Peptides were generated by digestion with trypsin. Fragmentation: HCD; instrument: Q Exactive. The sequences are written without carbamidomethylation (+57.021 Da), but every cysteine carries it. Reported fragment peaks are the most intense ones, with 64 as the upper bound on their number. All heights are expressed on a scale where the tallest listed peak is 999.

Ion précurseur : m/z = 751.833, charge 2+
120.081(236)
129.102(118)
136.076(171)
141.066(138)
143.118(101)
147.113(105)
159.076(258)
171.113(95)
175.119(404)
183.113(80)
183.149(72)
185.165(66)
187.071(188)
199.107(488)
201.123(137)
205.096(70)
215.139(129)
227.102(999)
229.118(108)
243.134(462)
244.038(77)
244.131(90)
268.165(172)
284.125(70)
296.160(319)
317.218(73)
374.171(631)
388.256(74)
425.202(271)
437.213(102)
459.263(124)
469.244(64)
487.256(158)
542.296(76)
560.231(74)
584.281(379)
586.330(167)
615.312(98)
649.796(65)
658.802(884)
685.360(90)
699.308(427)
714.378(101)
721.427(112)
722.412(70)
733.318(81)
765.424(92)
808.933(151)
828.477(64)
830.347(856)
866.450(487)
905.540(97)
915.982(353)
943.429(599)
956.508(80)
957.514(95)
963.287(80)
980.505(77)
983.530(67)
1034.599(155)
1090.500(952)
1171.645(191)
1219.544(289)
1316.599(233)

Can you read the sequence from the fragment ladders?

The 2+ precursor ion, m/z 751.833, has neutral mass 1501.651 Da.

y series, read from the C-terminus, starting from water plus a proton (19.018):
y1 175.119: +156.101 = R
y3 437.213: +262.094 = tentatively D + F, or M + M, order unknown
y4 584.281: +147.068 = F
y5 699.308: +115.027 = D
y6 830.347: +131.039 = M
y7 943.429: +113.082 = L/I
y8 1090.500: +147.071 = F
y9 1219.544: +129.044 = E
y10 1316.599: +97.055 = P
Spacing between the final y ion and MH+: 186.06 = tentatively W, or A + D, or E + G, order unknown

b ions read from the N-terminal end; the starting point is a proton (1.007):
b 187.071: +186.064 = tentatively W, or A + D, or E + G, order unknown
b 284.125: +97.054 = P
b 560.231: +276.106 = tentatively E + F, order unknown

These steps get as far as <186.064>PEFLMDF<262.094>R, leaving the gaps open. I and L are not distinguished.

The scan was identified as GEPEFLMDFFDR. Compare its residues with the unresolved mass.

GE accounts for the 186.064 gap (calc. 186.064).
FD accounts for the 262.094 gap (calc. 262.095).
Calculated mass 1501.655 Da; observed 1501.651 Da.

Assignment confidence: confident
Fragment assignments:
y1 175.119
y3 437.213
y4 584.281
y5 699.308
y6 830.347
y7 943.429
y8 1090.500
y9 1219.544
y10 1316.599
y10++ 658.802
b2 187.071
b3 284.125
b5 560.231
y10-H2O++ 649.796
a2 159.076
int(EP-CO) 199.107
int(EP) 227.102
int(PEF) 374.171
int(PEFL) 487.256
int(PEFLMD) 733.318
immonium F 120.081